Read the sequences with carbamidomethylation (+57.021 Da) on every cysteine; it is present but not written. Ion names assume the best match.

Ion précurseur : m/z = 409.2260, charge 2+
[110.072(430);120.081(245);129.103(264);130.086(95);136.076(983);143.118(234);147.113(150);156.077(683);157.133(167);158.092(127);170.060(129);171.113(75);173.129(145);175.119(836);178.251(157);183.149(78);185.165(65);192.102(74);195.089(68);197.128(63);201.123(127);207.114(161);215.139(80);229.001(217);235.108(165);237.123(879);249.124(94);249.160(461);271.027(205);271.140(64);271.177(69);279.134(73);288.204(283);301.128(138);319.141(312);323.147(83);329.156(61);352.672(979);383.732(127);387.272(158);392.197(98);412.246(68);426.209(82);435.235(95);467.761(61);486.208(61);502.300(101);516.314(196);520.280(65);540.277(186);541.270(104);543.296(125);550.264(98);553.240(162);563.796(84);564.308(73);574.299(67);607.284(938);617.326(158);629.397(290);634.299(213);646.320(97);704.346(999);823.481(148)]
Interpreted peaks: y1 +R (175.119) | y2 +I (288.204) | y3 +V (387.272) | y4 +D (502.300) | y5 +D (617.326) | b2 +IS (201.123) | y1-17 (158.092) | y2-17 (271.177) | a2 (173.129)
Candidate peptides:
1. ISDDVIR (confident, 99%)
Elemental formula: C34H60N10O13
Calculated mass: 816.4341 Da
Explained intensity: 14%
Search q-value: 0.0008
Neutral mass: 816.437 Da
Stretches of unproven order: I1-S2

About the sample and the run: The sample material stems from Moorella thermoacetica ATCC 39073. Sample details: strain: ATCC 39073. The digest was prepared with trypsin. Setup: Orbitrap Fusion Lumos, HCD.